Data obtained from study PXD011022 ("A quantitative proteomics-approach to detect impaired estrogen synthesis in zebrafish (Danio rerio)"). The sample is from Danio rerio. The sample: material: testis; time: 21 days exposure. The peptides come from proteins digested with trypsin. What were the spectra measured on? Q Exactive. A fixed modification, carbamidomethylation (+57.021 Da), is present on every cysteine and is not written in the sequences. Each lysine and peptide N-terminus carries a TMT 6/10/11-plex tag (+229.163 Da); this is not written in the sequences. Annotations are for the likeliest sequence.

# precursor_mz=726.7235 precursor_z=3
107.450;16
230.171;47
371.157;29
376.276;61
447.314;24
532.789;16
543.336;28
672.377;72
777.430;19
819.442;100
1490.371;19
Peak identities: tag ion (230.171); int PSGE (371.157); y1 (376.276); y2 (447.314); b3 (543.336); b4 (672.377); y5 (777.430); b5 (819.442)
Best match: LAEEFPSGEVLTDNAK [highly likely]
Modifications: only the fixed ones | Theoretical neutral mass: 2177.1622 Da | Intensity explained: 88% | Backbone bonds with an ion: 6 of 15 | Residues whose order the peaks leave open: L1-E3, P6-L11, T12-N14